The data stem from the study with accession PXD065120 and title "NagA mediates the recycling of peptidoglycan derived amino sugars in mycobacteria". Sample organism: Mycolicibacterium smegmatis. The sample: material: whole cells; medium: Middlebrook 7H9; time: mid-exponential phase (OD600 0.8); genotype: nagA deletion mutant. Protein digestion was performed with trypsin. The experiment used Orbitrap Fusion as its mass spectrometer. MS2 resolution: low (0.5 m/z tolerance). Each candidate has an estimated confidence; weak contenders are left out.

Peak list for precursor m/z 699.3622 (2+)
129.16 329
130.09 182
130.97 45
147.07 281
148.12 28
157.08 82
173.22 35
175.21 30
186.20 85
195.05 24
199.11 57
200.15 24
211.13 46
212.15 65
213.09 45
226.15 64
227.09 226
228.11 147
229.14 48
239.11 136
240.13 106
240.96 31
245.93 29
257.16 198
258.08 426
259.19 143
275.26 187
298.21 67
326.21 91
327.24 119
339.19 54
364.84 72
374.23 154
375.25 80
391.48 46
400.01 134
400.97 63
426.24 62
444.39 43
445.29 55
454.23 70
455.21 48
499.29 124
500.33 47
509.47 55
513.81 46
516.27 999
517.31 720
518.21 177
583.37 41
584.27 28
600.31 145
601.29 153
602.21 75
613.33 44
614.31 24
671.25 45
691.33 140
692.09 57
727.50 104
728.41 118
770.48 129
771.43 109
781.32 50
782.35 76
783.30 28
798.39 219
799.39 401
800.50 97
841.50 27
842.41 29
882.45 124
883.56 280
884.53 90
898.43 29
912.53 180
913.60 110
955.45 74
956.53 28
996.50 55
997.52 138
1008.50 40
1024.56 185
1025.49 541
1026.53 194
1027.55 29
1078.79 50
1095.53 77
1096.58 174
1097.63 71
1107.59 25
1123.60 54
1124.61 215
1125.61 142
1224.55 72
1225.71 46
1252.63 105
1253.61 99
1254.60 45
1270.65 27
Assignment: RFPDPNAPEVQK - almost certain
Calculated mass: 1396.7099 Da
Error: -0.0 ppm
Matched intensity: 34%
Species: Mycolicibacterium smegmatis
Precursor neutral mass: 1396.710 Da
Order taken from the database: R1-P3, P8-E9
Peaks accounted for: 129.16 -> a1, 147.07 -> y1, 257.16 -> y2-H2O, 258.08 -> y2-NH3, 275.26 -> y2, 374.23 -> y3, 499.29 -> b4-NH3 or y9^2+, 516.27 -> b4, 583.37 -> y5-NH3, 600.31 -> y5, 613.33 -> b5, 614.31 -> b5 iso1, 727.50 -> b6, 781.32 -> b7-NH3, 798.39 -> b7, 882.45 -> y8, 996.50 -> a9, 997.52 -> y9, 1024.56 -> b9, 1095.53 -> a10, 1123.60 -> b10, 1224.55 -> y11-NH3, 1225.71 -> y11-NH3 iso1